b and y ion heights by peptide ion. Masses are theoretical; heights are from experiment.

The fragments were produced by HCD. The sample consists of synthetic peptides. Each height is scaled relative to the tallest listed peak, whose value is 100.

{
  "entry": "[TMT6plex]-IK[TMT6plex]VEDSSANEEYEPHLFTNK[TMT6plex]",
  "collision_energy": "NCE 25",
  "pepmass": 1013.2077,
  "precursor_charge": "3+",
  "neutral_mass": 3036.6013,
  "mass_to_charge": [376.276, 400.294, 490.319, 494.793, 522.329, 543.319, 591.366, 607.840, 609.361, 689.372, 701.901, 738.435, 753.893, 766.422, 818.414, 830.943, 851.519, 875.436, 912.475, 976.996, 988.578, 997.987, 1025.523, 1043.650, 1085.630, 1094.052, 1150.594, 1214.673, 1224.128, 1274.652, 1331.674, 1348.184, 1377.736, 1531.837, 1660.879, 1952.985],
  "relInt": [8, 2, 6, 6, 14, 84, 18, 10, 2, 17, 4, 34, 7, 12, 4, 25, 20, 3, 20, 100, 10, 17, 6, 17, 68, 27, 29, 8, 10, 4, 3, 3, 6, 3, 4, 8],
  "label": ["y1+", "b3++", "y2+", "y6++", "b5++", "y7++", "y3+", "y8++", "b7++", "y9++", "b9++", "y4+", "y10++", "b10++", "y11++", "b11++", "y5+", "y12++", "b12++", "b13++", "y6+", "y15++", "b14++", "b5+", "y7+", "b15++", "b16++", "y8+", "b17++", "b18++", "b19++", "y19++", "y9+", "b10+", "b11+", "b13+"]
}

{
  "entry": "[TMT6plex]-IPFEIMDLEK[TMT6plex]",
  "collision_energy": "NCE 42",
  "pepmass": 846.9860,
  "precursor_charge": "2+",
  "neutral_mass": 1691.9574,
  "mass_to_charge": [343.254, 376.276, 440.307, 505.318, 587.375, 618.402, 716.418, 733.429, 829.502, 864.470, 977.554, 1075.570, 1106.596, 1253.665, 1350.718],
  "relInt": [100, 65, 5, 31, 6, 53, 21, 22, 5, 29, 12, 6, 6, 4, 19],
  "label": ["b1+", "y1+", "b2+", "y2+", "b3+", "y3+", "b4+", "y4+", "b5+", "y5+", "y6+", "b7+", "y7+", "y8+", "y9+"]
}

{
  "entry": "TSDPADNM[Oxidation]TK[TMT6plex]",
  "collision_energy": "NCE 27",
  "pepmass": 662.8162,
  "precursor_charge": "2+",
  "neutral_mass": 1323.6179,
  "mass_to_charge": [304.114, 376.276, 401.167, 472.204, 477.323, 511.263, 568.776, 587.231, 624.359, 701.274, 738.402, 853.429, 1021.519],
  "relInt": [5, 9, 2, 5, 14, 100, 25, 4, 7, 3, 12, 9, 5],
  "label": ["b3+", "y1+", "b4+", "b5+", "y2+", "y7++", "y8++", "b6+", "y3+", "b7+", "y4+", "y5+", "y7+"]
}

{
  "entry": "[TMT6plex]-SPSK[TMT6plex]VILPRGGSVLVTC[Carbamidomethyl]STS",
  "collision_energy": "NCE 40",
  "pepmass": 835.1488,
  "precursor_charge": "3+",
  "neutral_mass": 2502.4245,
  "mass_to_charge": [106.050, 207.098, 317.202, 429.776, 454.160, 479.310, 501.287, 535.852, 592.394, 775.993, 819.509, 858.545, 869.043, 925.585, 957.613, 975.119, 1025.643, 1070.697, 1183.781],
  "relInt": [11, 35, 76, 15, 4, 33, 7, 35, 69, 6, 30, 11, 85, 100, 12, 26, 15, 12, 16],
  "label": ["y1+", "y2+", "b1+", "b4++", "y4+", "b5++", "b3+", "b6++", "b7++", "b11++", "b12++", "b4+", "b13++", "b14++", "b5+", "b15++", "b16++", "b6+", "b7+"]
}

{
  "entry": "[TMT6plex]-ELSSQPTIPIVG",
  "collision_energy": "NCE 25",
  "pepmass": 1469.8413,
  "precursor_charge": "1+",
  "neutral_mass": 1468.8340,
  "mass_to_charge": [359.213, 385.245, 472.297, 559.329, 646.361, 696.429, 774.419, 824.488, 871.472, 972.520, 1085.604, 1182.657, 1295.741, 1394.809],
  "relInt": [1, 5, 3, 3, 4, 7, 42, 1, 2, 19, 100, 1, 8, 11],
  "label": ["b1+", "y4+", "b2+", "b3+", "b4+", "y7+", "b5+", "y8+", "b6+", "b7+", "b8+", "b9+", "b10+", "b11+"]
}

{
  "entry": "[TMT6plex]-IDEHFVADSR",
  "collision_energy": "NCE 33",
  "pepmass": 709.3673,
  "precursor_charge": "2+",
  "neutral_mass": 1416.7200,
  "mass_to_charge": [175.119, 262.151, 343.254, 377.178, 436.229, 448.215, 458.281, 485.763, 521.282, 547.283, 578.795, 587.324, 622.311, 694.352, 724.383, 831.411, 871.451, 960.453, 970.520, 1041.557, 1075.480, 1156.584, 1243.616],
  "relInt": [8, 100, 6, 2, 12, 2, 20, 5, 4, 2, 7, 12, 2, 8, 17, 10, 14, 16, 9, 5, 12, 51, 4],
  "label": ["y1+", "y2+", "b1+", "y3+", "b5++", "y4+", "b2+", "b6++", "b7++", "y5+", "b8++", "b3+", "b9++", "y6+", "b4+", "y7+", "b5+", "y8+", "b6+", "b7+", "y9+", "b8+", "b9+"]
}

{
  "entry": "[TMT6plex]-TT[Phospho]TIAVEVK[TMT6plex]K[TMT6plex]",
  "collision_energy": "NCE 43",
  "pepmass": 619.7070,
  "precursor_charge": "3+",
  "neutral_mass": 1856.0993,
  "mass_to_charge": [331.218, 376.276, 416.805, 481.326, 530.860, 566.379, 622.921, 673.445, 733.534, 832.602, 961.645, 1060.713, 1131.750],
  "relInt": [23, 100, 13, 12, 7, 20, 6, 11, 10, 5, 11, 7, 6],
  "label": ["b1+", "y1+", "y3++", "y4++", "y5++", "y6++", "y7++", "y8++", "y2+", "y3+", "y4+", "y5+", "y6+"]
}

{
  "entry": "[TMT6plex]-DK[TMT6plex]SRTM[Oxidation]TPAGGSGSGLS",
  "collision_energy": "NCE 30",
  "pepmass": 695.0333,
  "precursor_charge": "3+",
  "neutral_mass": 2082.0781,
  "mass_to_charge": [106.050, 219.134, 276.155, 345.197, 363.187, 420.209, 647.863, 731.908, 760.419, 788.930, 832.446, 860.956, 904.472, 932.983, 989.525],
  "relInt": [2, 10, 1, 1, 1, 1, 3, 4, 4, 6, 7, 13, 14, 100, 3],
  "label": ["y1+", "y2+", "y3+", "b1+", "y4+", "y5+", "b7++", "b9++", "b10++", "b11++", "b12++", "b13++", "b14++", "b15++", "b16++"]
}

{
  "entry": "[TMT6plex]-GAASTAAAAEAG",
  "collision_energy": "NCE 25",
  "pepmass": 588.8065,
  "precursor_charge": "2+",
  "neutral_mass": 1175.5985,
  "mass_to_charge": [147.076, 276.119, 347.156, 429.266, 617.346, 688.383, 759.420, 830.457, 901.494, 1030.537],
  "relInt": [13, 17, 4, 9, 9, 43, 83, 100, 52, 13],
  "label": ["y2+", "y3+", "y4+", "b3+", "b5+", "b6+", "b7+", "b8+", "b9+", "b10+"]
}